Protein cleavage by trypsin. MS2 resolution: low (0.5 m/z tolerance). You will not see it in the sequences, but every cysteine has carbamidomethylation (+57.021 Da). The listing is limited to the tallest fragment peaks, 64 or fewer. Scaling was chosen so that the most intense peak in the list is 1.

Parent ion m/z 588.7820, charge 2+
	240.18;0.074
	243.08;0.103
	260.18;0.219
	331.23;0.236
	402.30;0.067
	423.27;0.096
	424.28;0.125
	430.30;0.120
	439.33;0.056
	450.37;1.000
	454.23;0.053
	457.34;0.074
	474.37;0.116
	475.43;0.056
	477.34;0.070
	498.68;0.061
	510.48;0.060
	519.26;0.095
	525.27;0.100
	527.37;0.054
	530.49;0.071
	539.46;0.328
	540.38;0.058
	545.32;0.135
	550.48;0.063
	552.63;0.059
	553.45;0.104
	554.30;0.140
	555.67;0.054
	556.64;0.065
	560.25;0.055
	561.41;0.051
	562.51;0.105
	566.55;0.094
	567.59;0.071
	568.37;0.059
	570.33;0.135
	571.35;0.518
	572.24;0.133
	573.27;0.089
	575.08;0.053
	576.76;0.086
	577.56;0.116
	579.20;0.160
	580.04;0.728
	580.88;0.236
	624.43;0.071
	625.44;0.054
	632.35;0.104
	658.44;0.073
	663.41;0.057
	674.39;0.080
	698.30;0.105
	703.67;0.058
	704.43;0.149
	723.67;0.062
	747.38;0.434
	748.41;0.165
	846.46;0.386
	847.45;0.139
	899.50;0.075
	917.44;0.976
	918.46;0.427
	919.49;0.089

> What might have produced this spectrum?
1) VCAVDINEEK [high]

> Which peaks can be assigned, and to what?
- 519.26: y4
- 632.35: y5
- 747.38: y6
- 846.46: y7
- 917.44: y8
- 539.46: y9^2
- 260.18: b2
- 331.23: b3
- 430.30: b4
- 545.32: b5
- 658.44: b6
- 899.50: y8-18
- 527.37: b5-18
- 402.30: a4
- 580.04: precursor-18^2
- 748.41: y6 13C
- 847.45: y7 13C
- 918.46: y8 13C

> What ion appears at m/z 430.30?
m/z 430.30 is labelled b4, which refers to the first 4 residues (VCAV), charge 1+.